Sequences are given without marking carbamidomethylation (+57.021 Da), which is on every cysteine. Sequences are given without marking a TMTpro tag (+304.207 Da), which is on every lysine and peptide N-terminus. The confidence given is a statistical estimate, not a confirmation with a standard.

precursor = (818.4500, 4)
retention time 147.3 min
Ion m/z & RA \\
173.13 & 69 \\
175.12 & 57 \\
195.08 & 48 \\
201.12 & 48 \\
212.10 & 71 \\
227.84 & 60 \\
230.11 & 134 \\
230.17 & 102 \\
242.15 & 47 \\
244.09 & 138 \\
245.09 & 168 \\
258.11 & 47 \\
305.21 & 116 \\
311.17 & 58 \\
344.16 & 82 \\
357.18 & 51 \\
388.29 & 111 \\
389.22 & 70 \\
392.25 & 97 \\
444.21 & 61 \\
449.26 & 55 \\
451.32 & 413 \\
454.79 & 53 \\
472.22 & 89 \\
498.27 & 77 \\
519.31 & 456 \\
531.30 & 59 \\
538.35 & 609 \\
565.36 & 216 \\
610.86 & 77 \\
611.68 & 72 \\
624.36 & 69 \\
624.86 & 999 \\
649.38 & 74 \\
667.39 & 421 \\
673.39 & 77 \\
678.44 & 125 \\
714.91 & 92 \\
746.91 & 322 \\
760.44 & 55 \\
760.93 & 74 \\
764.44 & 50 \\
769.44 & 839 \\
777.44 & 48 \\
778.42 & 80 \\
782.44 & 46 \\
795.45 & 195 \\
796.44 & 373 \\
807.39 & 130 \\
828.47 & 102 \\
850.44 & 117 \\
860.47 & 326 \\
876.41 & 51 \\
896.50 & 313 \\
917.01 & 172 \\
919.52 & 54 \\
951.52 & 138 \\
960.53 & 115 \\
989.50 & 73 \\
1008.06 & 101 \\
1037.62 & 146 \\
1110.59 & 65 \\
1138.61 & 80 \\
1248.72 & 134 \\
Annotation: y1 at 451.32; y2 at 538.35; y3 at 667.39; y4 at 795.45; y5 at 896.50; y7 at 1110.59; b3²⁺ at 454.79; b4 at 1037.62; b4²⁺ at 519.31; b6 at 1248.72; b6²⁺ at 624.86; b7²⁺ at 673.39; b8²⁺ at 746.91; b9²⁺ at 796.44; b10²⁺ at 860.47; b11²⁺ at 917.01; b12²⁺ at 960.53; b15²⁺ at 1138.61; y3-H2O at 649.38; y4-H2O at 777.44; y4-NH3 at 778.42; y4-H2O²⁺ at 389.22; b12-H2O²⁺ at 951.52; b13-H2O²⁺ at 1008.06; internal LS-CO at 173.13; internal LS at 201.12; internal PN at 212.10; internal TQ at 230.11; internal QL at 242.15; internal QD at 244.09; internal PM[+15.9949] at 245.09; internal QE at 258.11; internal PM[+15.9949]V at 344.16; internal IQD at 357.18; internal SIQD at 444.21; internal PM[+15.9949]VQ at 472.22; cleaved tag at 305.21
Sequence: GNKEPNPM[+15.9949]VQLSIQDVTQESK
P(correct): 0.99
Not ruled out: none
PTMs: oxidation on M8 | Calculated mass: 3269.7747 Da | Error: -1.2 ppm | Matched intensity: 70% | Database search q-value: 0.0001 | Measured neutral mass: 3269.771 Da

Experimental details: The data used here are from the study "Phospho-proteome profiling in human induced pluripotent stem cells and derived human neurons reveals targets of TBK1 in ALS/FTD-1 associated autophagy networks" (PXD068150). The analysed material came from Homo sapiens. Protease for the digest: trypsin. Fragmentation was carried out by HCD.